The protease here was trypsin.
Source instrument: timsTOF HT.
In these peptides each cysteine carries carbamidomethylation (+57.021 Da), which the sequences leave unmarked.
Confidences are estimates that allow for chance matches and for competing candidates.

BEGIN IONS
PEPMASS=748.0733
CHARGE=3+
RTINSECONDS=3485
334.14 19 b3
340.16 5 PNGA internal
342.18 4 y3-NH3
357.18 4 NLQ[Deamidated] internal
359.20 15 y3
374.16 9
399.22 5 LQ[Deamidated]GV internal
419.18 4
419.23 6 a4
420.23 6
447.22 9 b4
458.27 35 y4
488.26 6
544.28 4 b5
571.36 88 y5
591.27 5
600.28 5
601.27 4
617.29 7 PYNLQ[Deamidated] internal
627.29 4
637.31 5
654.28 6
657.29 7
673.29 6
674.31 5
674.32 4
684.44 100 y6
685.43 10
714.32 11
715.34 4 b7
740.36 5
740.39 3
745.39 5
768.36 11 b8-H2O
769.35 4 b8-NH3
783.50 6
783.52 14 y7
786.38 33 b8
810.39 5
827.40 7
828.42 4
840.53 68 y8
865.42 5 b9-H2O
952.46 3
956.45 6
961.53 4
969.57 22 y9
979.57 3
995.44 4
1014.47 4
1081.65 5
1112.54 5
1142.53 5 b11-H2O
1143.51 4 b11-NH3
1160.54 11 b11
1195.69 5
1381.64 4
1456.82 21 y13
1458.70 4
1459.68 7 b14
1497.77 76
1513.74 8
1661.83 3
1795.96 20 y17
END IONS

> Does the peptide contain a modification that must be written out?
Yes, the following: deamidation on Q13.

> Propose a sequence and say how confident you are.
AFDLPNGAPYNLQ[Deamidated]GVIIVPSR
Confidence: 99%

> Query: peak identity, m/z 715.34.
Identity of m/z 715.34: b7 - the first 7 residues (AFDLPNG), charge 1+.

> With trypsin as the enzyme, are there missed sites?
Missed sites: 0.